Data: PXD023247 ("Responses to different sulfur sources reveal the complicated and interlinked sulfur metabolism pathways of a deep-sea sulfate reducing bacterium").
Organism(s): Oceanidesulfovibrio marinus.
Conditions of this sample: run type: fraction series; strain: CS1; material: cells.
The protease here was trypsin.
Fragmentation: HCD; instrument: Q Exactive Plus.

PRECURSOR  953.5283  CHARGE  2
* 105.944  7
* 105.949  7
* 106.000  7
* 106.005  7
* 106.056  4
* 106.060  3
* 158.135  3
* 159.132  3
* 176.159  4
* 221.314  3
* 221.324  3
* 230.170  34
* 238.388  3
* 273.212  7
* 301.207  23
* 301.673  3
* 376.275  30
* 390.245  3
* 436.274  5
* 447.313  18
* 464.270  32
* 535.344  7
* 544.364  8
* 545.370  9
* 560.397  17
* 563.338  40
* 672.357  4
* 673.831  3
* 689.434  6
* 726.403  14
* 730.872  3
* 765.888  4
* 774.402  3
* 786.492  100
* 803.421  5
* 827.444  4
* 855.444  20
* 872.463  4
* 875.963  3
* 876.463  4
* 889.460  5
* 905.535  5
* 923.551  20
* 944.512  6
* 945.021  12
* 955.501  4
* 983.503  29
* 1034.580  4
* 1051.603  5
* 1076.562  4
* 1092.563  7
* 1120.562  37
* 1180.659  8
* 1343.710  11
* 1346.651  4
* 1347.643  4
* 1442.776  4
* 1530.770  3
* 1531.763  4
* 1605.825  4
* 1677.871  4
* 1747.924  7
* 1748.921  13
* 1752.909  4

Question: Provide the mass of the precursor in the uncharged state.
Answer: That works out to 1905.042 Da: (m/z − 1.00728) × 2.

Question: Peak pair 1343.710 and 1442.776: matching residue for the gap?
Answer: It works out to 99.066, which fits valine (V) (residue mass 99.068).

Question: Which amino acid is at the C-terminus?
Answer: It is lysine (K).

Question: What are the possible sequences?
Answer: (+229.16)-AYVYEQHPELAK(+229.16)
Confidence: 0.99

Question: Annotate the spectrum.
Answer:
m/z 230.170: cleaved tag
m/z 273.212: a(1)+
m/z 301.207: b(1)+
m/z 376.275: y(1)+
m/z 436.274: a(2)+
m/z 447.313: y(2)+
m/z 464.270: b(2)+
m/z 535.344: a(3)+
m/z 560.397: y(3)+
m/z 563.338: b(3)+
m/z 672.357: y(9)++
m/z 673.831: b(9)++
m/z 689.434: y(4)+
m/z 726.403: b(4)+
m/z 765.888: b(11)++
m/z 786.492: y(5)+
m/z 803.421: y(11)++
m/z 827.444: a(5)+
m/z 855.444: b(5)+
m/z 905.535: y(6)-H2O+
m/z 923.551: y(6)+
m/z 944.512: prec-H2O++
m/z 945.021: prec-NH3++
m/z 955.501: a(6)+
m/z 983.503: b(6)+
m/z 1034.580: y(7)-NH3+
m/z 1051.603: y(7)+
m/z 1092.563: a(7)+
m/z 1120.562: b(7)+
m/z 1180.659: y(8)+
m/z 1343.710: y(9)+
m/z 1346.651: b(9)+
m/z 1347.643: b(9)+ iso1
m/z 1442.776: y(10)+
m/z 1530.770: b(11)+
m/z 1531.763: b(11)+ iso1
m/z 1605.825: y(11)+